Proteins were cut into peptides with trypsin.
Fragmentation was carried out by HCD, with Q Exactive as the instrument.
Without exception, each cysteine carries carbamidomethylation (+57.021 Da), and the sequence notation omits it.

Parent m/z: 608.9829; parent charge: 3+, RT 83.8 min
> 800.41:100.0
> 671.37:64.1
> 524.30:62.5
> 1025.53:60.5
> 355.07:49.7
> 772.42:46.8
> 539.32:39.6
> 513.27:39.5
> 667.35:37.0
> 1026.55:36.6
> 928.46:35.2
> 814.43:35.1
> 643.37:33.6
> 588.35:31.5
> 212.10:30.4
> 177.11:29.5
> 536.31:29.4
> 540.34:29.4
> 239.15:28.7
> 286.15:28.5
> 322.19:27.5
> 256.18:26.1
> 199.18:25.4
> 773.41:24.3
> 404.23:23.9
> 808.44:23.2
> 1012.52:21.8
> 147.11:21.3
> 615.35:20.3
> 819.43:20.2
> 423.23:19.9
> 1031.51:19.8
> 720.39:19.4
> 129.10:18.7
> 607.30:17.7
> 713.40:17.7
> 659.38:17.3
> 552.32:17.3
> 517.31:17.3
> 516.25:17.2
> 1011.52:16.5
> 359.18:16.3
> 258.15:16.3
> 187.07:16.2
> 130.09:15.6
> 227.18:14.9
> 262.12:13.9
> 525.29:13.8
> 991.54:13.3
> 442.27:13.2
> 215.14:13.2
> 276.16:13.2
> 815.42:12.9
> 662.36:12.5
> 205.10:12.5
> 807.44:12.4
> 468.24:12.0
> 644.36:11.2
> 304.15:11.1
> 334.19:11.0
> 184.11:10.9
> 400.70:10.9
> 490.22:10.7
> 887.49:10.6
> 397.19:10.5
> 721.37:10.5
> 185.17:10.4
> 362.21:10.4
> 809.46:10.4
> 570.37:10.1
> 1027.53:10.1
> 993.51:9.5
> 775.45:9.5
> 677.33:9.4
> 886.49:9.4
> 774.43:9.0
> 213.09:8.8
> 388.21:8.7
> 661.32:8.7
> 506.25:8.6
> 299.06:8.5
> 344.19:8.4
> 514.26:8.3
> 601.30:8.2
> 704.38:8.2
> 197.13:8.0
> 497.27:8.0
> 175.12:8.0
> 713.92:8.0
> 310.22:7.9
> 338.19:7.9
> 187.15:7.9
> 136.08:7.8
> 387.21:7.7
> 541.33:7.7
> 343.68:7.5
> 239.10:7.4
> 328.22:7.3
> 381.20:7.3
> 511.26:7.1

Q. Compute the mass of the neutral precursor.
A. 1823.927 Da, i.e. (m/z − 1.00728) × 3.

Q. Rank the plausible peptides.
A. VRPGGGFEPNFMLFEK (99%)

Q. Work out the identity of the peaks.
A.
b_8	800.41
b_7	671.37
b_6	524.30
y_8	1025.53
a_8	772.42
y_8^2+	513.27
y_5	667.35
y_7	928.46
y_6	814.43
a_7	643.37
PGG internal	212.10
y_4	536.31
b_2-NH3	239.15
b_2	256.18
y_1	147.11
y_3	423.23
y_1-H2O	129.10
b_10	1011.52
PNF internal	359.18
y_2-H2O	258.15
y_1-NH3	130.09
GGF internal	262.12
y_2	276.16
y_5^2+	334.19
b_8^2+	400.70
PNFM internal	490.22
b_10-H2O	993.51
b_10^2+	506.25

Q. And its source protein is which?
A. Glutathione peroxidase 1 (GPX1, P07203), residues 99 to 114.

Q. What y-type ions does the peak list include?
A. y1, y2, y3, y4, y5, y6, y7 and y8.